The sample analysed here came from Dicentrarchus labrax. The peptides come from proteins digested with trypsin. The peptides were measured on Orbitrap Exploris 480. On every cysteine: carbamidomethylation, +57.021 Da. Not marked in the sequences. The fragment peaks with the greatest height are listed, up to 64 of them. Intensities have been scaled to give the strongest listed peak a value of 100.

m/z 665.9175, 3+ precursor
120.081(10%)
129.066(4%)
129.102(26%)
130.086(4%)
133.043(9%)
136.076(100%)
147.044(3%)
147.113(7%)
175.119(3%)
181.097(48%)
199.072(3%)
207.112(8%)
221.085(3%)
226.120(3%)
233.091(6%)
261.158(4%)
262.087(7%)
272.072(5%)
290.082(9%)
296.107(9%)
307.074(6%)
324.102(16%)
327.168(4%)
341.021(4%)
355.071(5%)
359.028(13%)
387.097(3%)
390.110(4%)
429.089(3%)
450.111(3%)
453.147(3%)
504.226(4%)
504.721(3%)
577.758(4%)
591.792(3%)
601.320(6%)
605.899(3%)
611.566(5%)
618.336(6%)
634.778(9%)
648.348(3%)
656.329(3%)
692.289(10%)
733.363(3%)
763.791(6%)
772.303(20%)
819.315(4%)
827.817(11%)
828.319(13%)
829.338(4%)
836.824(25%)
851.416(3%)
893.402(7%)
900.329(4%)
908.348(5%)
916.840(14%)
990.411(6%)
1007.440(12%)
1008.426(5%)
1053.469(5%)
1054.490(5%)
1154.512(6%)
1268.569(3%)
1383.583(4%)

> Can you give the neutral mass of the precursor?
The calculation (m/z − 1.00728) × 3 returns 1994.731 Da.

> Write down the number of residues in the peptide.
Its length is 15 residues.

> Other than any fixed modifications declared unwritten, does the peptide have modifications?
None to report.

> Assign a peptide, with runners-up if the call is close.
1. YCECDNFNCDRSNNK: 99%

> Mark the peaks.
imm. F at 120.081; y1-H2O at 129.102; y1-NH3 at 130.086; imm. C(cam) at 133.043; imm. Y at 136.076; y1 at 147.113; y2 at 261.158; int CE-CO at 262.087; int CE-H2O at 272.072; int CE at 290.082; a2 at 296.107; b2 at 324.102; int CDN at 390.110; int CEC at 450.111; b3 at 453.147; y8++ at 504.226; y9++ at 577.758; y5-NH3 at 601.320; y14+++ at 611.566; y5 at 618.336; y10++ at 634.778; y11++ at 692.289; y6 at 733.363; y12-NH3++ at 763.791; y12++ at 772.303; y13-H2O++ at 827.817; y13-NH3++ at 828.319; y13++ at 836.824; y7 at 893.402; y14-NH3++ at 908.348; y14++ at 916.840; y8-NH3 at 990.411; y8 at 1007.440; y9 at 1154.512; y10 at 1268.569; y11 at 1383.583